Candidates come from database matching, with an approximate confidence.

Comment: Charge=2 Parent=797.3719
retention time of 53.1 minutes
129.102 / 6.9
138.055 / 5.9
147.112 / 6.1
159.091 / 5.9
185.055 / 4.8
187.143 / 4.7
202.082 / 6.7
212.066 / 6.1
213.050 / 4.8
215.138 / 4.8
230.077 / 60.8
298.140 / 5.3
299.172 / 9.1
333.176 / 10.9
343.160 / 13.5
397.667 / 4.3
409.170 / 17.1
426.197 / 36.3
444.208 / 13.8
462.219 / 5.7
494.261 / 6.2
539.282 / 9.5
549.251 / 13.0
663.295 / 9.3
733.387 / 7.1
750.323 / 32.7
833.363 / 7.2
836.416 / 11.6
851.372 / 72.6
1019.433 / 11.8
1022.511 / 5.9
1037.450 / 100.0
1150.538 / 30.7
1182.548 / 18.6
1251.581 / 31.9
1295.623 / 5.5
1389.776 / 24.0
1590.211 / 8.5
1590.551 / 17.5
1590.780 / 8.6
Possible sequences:
1. DNLTLWTSNSEGEK, probability 99%
Formula: C67H104N18O27
Cleavages seen: 11 of 13
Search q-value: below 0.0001
Protein match: 14-3-3 epsilon 2 (Q95W36)
Residues: 226-239
Measured neutral mass: 1592.729 Da
Stretches of unproven order: D1-N2, G12-E13
Peak annotations:
y1-H2O	129.102
y1	147.112
immonium W	159.091
int(LT-CO)	187.143
a2	202.082
b2-H2O	212.066
b2-NH3	213.050
int(LT)	215.138
b2	230.077
y3	333.176
b3	343.160
b4	444.208
y4	462.219
b5-H2O	539.282
y5	549.251
y6	663.295
y7	750.323
y8-H2O	833.363
y8	851.372
y9-H2O	1019.433
y9	1037.450
y10	1150.538
y11	1251.581

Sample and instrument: The sample comes from Schistosoma mansoni. The sample: material: esophageal fragment of adult worm; time: adult, 45 days after mouse infection. Proteins were cut into peptides with trypsin. Instrument of acquisition: Q Exactive HF.